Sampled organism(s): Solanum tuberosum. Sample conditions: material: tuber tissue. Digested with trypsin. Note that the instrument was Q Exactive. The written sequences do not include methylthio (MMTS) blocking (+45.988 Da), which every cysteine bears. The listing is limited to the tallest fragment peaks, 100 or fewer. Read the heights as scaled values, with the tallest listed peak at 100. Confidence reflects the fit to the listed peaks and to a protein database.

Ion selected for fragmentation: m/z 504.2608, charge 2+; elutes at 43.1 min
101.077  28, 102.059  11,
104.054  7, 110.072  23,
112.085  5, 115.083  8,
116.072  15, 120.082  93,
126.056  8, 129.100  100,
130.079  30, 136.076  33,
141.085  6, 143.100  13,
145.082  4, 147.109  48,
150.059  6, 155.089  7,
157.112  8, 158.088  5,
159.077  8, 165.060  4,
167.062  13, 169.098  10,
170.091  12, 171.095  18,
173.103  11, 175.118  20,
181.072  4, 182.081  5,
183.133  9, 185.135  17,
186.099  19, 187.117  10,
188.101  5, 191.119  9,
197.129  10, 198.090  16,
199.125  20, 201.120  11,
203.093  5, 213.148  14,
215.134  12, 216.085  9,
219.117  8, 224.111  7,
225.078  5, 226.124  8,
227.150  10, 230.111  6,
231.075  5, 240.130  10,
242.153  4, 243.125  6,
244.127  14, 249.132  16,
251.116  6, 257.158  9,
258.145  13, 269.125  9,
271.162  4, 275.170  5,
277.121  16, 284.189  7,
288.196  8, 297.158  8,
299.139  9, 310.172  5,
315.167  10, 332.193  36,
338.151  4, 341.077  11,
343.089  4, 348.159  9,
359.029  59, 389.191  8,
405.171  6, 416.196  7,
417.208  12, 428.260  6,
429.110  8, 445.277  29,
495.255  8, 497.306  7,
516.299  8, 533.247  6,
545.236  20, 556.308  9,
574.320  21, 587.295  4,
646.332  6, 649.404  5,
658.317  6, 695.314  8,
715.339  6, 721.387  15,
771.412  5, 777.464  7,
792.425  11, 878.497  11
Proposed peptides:
* QSAFEIGQK, probability 99%
Molecular formula: C44H70N12O15 | Bonds covered: 6 of 8 | Stretches of unproven order: Q1-S2, Q8-K9
What each peak is: 120.082 = immonium F | 332.193 = y3 | 445.277 = y4 | 574.320 = y5 | 545.236 = b5-H2O | 198.090 = b2-H2O | 721.387 = y6 | 258.145 = y2-NH3 | 792.425 = y7 | 315.167 = y3-NH3 | 269.125 = b3-H2O | 556.308 = y5-H2O | 495.255 = p-H2O^2 | 416.196 = b4-H2O | 715.339 = b7-H2O | 658.317 = b6-H2O | 188.101 = a2 | 275.170 = y2